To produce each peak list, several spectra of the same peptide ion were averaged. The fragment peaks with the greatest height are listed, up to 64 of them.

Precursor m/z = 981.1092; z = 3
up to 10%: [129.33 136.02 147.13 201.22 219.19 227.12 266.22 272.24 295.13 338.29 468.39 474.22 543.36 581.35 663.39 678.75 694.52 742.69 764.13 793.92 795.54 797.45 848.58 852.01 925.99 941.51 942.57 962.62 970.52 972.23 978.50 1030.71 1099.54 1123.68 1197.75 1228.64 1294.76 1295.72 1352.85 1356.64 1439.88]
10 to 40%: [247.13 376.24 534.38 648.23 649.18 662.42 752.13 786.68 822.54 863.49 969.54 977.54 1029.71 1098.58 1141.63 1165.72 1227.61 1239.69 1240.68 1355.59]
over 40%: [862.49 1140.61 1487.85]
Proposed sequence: RDYVQC[Carbamidomethyl]FEEQM[Oxidation]SLVYDPAINEYR
Conf.: 99%
Next best: none close
PTMs: carbamidomethylation on C6 and oxidation on M11
Formula: C128H189N33O43S2
Matched intensity: 63%
Cleavages seen: 17 of 22
Assignments: 338.29 [y2], 581.35 [y4], 694.52 [y5], 862.49 [y7], 977.54 [y8], 1140.61 [y9], 1239.69 [y10], 1352.85 [y11], 1439.88 [y12], 793.92 [y13²⁺], 272.24 [b2], 534.38 [b4], 662.42 [b5], 822.54 [b6], 969.54 [b7], 1098.58 [b8], 1227.61 [b9], 1355.59 [b10], 752.13 [b11²⁺], 795.54 [b12²⁺], 852.01 [b13²⁺], 1123.68 [y9-NH3], 786.68 [b12-H2O²⁺], 941.51 [a7], 136.02 [Y immonium], 663.39 [b5+i], 863.49 [y7+i], 970.52 [b7+i], 978.50 [y8+i], 1099.54 [b8+i], 1141.63 [y9+i], 1228.64 [b9+i], 1240.68 [y10+i], 1356.64 [b10+i]

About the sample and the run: Species of origin: Zea mays. The data were collected using HCD fragmentation. Fragment tolerance: 0.5 m/z.